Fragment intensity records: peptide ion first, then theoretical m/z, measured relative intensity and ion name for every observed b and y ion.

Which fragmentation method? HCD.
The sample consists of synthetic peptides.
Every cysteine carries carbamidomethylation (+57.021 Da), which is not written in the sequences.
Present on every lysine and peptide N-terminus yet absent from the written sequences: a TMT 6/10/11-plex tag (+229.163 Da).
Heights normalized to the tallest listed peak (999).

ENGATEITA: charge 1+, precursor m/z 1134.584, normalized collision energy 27
359.213/110 b1|473.256/120 b2|530.277/60 b3|601.314/280 b4
702.362/250 b5|776.378/20 y8|831.405/759 b6|944.489/999 b7
1045.536/420 b8

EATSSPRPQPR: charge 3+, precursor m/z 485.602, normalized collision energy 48
175.119/400 y1|249.145/50 y4++|272.172/430 y2|327.196/10 y5++
359.213/679 b1|375.722/100 y6++|400.230/90 y3|419.238/30 y7++
430.250/649 b2|462.754/20 y8++|479.761/110 b7++|497.283/999 y4
513.278/210 y9++|528.288/30 b8++|531.298/410 b3|548.797/80 y10++
592.317/30 b9++|618.330/250 b4|640.843/10 b10++|705.362/120 b5
802.414/20 b6

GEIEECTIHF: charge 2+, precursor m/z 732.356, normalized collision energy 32
166.086/10 y1|287.192/10 b1|303.145/999 y2|416.229/160 y3
517.277/10 y4|529.318/180 b3|649.816/170 b9++|658.361/340 b4
677.308/30 y5|787.404/340 b5|806.350/10 y6|947.434/340 b6
1048.482/959 b7|1161.566/609 b8

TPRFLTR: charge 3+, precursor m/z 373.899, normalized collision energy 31
175.119/812 y1|268.663/62 y4++|276.167/562 y2|292.690/562 b3++
331.218/999 b1|366.224/187 b4++|389.251/687 y3|395.240/624 y6++
422.766/250 b5++|473.290/312 b6++|536.319/874 y4

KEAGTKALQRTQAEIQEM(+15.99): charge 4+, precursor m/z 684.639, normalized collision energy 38
166.053/509 y1|294.218/30 b1++|295.096/60 y2|358.739/60 b2++
394.258/10 b3++|422.768/10 b4++|423.154/20 y3|458.629/20 b7+++
496.324/30 b8+++|539.010/20 b9+++|587.428/30 b1|591.043/40 b10+++
624.726/40 b11+++|651.921/20 b6++|667.412/120 b12+++|687.440/30 b7++
691.091/70 b13+++|716.471/40 b2|734.105/999 b14+++|771.800/220 b15+++
808.011/20 b9++|814.486/230 b16+++|844.529/10 b4|857.500/60 b17+++
1036.133/20 b13++|1100.654/130 b14++|1157.197/30 b15++

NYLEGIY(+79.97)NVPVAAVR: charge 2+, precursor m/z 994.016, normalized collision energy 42
175.119/569 y1|274.187/120 y2|344.213/999 b1|345.224/150 y3
416.262/210 y4|507.276/739 b2|515.330/20 y5|612.383/440 y6
620.361/350 b3|711.451/120 y7|749.403/320 b4|806.425/390 b5
825.494/60 y8|919.509/220 b6|1068.524/40 y9|1162.538/40 b7
1181.608/20 y10|1238.629/110 y11|1276.581/90 b8|1375.650/30 b9
1480.756/30 y13|1643.819/30 y14

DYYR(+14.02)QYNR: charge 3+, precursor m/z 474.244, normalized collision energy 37
175.119/869 y1|289.162/190 y2|290.646/30 y4++|345.197/979 b1
375.704/30 y5++|421.224/370 b4++|452.225/430 y3|457.236/160 y6++
485.253/330 b5++|508.260/879 b2|538.767/999 y7++|566.785/180 b6++
580.284/529 y4|623.806/360 b7++|671.324/300 b3

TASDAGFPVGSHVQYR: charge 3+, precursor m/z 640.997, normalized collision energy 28
175.119/77 y1|338.182/77 y2|351.688/46 y5++|395.204/46 y6++
423.714/154 y7++|466.241/77 y3|473.249/31 y8++|521.775/999 y9++
565.309/77 y4|595.309/46 y10++|604.314/154 b4|623.820/31 y11++
659.339/61 y12++|675.351/46 b5|678.841/46 b12++|702.368/92 y5
728.375/46 b13++|732.373/692 b6|789.400/77 y6|846.422/369 y7
879.441/676 b7|945.490/123 y8|1042.543/400 y9|1075.562/46 b9

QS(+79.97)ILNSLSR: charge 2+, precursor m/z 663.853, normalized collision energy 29
175.119/779 y1|262.151/300 y2|358.229/779 b1|375.235/130 y3
462.267/350 y4|525.227/410 b2|576.310/569 y5|638.311/160 b3
689.394/659 y6|751.395/300 b4|802.478/999 y7|865.438/140 b5
952.470/120 b6|969.477/120 y8

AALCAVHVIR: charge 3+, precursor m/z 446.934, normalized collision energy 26
175.119/150 y1|262.669/639 y4++|288.203/150 y2|312.203/170 y5++
347.722/60 y6++|372.244/160 b2|387.271/420 y3|427.737/70 y7++
476.765/230 b7++|484.279/40 y8++|485.328/340 b3|519.797/100 y9++
524.330/999 y4|526.300/70 b8++|623.399/220 y5|645.359/300 b4
694.436/180 y6|716.396/589 b5|815.465/340 b6